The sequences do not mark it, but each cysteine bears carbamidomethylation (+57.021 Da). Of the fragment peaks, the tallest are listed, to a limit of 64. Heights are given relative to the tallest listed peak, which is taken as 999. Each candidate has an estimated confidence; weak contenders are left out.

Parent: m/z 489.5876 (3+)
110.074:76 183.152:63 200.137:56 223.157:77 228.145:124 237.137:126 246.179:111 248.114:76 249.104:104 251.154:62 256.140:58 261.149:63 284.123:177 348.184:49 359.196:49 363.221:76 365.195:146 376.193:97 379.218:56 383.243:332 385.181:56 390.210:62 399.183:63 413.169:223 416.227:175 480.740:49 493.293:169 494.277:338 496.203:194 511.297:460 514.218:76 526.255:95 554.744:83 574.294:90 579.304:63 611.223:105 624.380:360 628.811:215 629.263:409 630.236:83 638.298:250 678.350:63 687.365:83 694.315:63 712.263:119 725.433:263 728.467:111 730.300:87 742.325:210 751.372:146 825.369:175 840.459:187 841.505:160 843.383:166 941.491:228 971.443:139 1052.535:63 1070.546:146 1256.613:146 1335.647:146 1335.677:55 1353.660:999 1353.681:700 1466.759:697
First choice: IPGEETDTIQHVK, probability 0.99
Molecular formula: C63H103N17O23; Mass error: -0.2 ppm; Explained intensity: 58%; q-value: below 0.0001; Measured neutral mass: 1465.741 Da; Order not shown by the fragments: G3-E4, V12-K13
Peaks accounted for: a2 = 183.152, int(HV) = 237.137, y2 = 246.179, int(PGE) = 284.123, y6++ = 363.221, int(QHV) = 365.195, y3 = 383.243, int(PGEE) = 413.169, y4-NH3 = 494.277, y4 = 511.297, int(PGEET) = 514.218, b5 = 526.255, y5 = 624.380, y11++ = 628.811, y6 = 725.433, b7 = 742.325, b8-H2O = 825.369, y7 = 840.459, b8 = 843.383, y8 = 941.491, y9-H2O = 1052.535, y9 = 1070.546, y11 = 1256.613, y12-H2O = 1335.647, y12 = 1353.660, precursor = 1466.759

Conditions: Protease: trypsin.